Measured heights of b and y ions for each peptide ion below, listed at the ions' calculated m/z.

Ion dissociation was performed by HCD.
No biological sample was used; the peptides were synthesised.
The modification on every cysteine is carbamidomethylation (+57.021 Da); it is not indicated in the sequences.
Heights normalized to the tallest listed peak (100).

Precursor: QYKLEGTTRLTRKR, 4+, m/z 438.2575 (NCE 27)
175.119 , 17 <y1>; 363.560 , 67 <y9^3>; 406.574 , 33 <y10^3>; 444.269 , 100 <y11^3>; 486.967 , 100 <y12^3>
541.321 , 33 <y13^3>

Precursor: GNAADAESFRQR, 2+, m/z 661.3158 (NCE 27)
172.072 , 5 <b2>; 175.119 , 8 <y1>; 243.109 , 10 <b3>; 303.178 , 4 <y2>; 314.146 , 4 <b4>
429.173 , 2 <b5>; 447.233 , 100 <y7^2>; 504.746 , 4 <y8^2>; 540.265 , 4 <y9^2>; 575.784 , 6 <y10^2>
629.253 , 3 <b7>; 632.805 , 2 <y11^2>; 693.379 , 8 <y5>; 893.459 , 1 <y7>; 1008.486 , 3 <y8>
1019.454 , 4 <b10>; 1147.513 , 6 <b11>

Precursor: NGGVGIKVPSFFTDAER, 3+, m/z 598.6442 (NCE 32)
172.072 , 67 <b2>; 175.119 , 22 <y1>; 229.093 , 91 <b3>; 296.140 , 2 <y5^2>; 304.162 , 3 <y2>
328.162 , 17 <b4>; 369.674 , 3 <y6^2>; 375.199 , 43 <y3>; 385.183 , 6 <b5>; 490.226 , 42 <y4>
498.267 , 6 <b6>; 535.251 , 21 <y9^2>; 584.785 , 2 <y10^2>; 591.273 , 83 <y5>; 626.362 , 2 <b7>
648.833 , 3 <y11^2>; 725.430 , 18 <b8>; 733.886 , 5 <y13^2>; 738.342 , 60 <y6>; 811.930 , 8 <y15^2>
840.441 , 11 <y16^2>; 885.410 , 18 <y7>; 909.515 , 6 <b10>; 972.442 , 19 <y8>; 1056.584 , 8 <b11>
1069.495 , 100 <y9>; 1168.563 , 11 <y10>; 1296.658 , 3 <y11>

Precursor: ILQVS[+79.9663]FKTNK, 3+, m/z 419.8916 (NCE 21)
147.113 , 5 <y1>; 227.175 , 40 <b2>; 261.156 , 3 <y2>; 319.187 , 4 <y5^2>; 355.234 , 4 <b3>
362.203 , 5 <y3>; 402.686 , 4 <y6^2>; 452.220 , 7 <y7^2>; 490.298 , 2 <y4>; 516.250 , 33 <y8^2>
572.792 , 100 <y9^2>; 637.367 , 3 <y5>; 804.365 , 6 <y6>; 903.434 , 6 <y7>

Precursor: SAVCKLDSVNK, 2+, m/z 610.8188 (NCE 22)
147.113 , 21 <y1>; 159.076 , 13 <b2>; 258.145 , 14 <b3>; 261.156 , 35 <y2>; 418.175 , 14 <b4>
447.256 , 78 <y4>; 482.250 , 38 <y8^2>; 531.784 , 100 <y9^2>; 562.283 , 14 <y5>; 675.367 , 46 <y6>
774.381 , 60 <b7>; 803.462 , 27 <y7>; 960.482 , 29 <b9>; 963.493 , 53 <y8>; 1062.561 , 10 <y9>
1074.525 , 11 <b10>

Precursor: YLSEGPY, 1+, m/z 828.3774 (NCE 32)
182.081 , 3 <y1>; 277.155 , 22 <b2>; 279.134 , 100 <y2>; 336.155 , 55 <y3>; 364.187 , 9 <b3>
465.198 , 3 <y4>; 493.229 , 1 <b4>; 550.251 , 1 <b5>; 552.230 , 4 <y5>

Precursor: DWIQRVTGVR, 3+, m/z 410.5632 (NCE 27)
175.119 , 3 <y1>; 302.114 , 10 <b2>; 331.209 , 2 <y3>; 344.217 , 4 <y6^2>; 408.246 , 31 <y7^2>
432.257 , 4 <y4>; 464.788 , 100 <y8^2>; 531.325 , 2 <y5>; 557.828 , 2 <y9^2>

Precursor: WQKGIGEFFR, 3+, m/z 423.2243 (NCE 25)
175.119 , 12 <y1>; 222.124 , 1 <b3^2>; 235.132 , 13 <y3^2>; 315.145 , 5 <b2>; 322.187 , 31 <y2>
328.164 , 4 <y5^2>; 469.256 , 81 <y3>; 477.264 , 28 <y8^2>; 500.262 , 6 <b4>; 541.293 , 27 <y9^2>
598.298 , 23 <y4>; 613.346 , 5 <b5>; 655.320 , 100 <y5>; 670.367 , 1 <b6>; 768.404 , 6 <y6>
825.425 , 54 <y7>

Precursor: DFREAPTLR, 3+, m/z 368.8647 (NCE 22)
175.119 , 7 <y1>; 210.106 , 1 <b3^2>; 243.655 , 79 <y4^2>; 263.103 , 3 <b2>; 274.627 , 11 <b4^2>
288.203 , 16 <y2>; 310.145 , 17 <b5^2>; 358.672 , 6 <b6^2>; 389.251 , 44 <y3>; 419.204 , 5 <b3>
421.746 , 18 <y7^2>; 486.303 , 100 <y4>; 495.280 , 5 <y8^2>; 548.246 , 38 <b4>; 557.341 , 2 <y5>
619.283 , 58 <b5>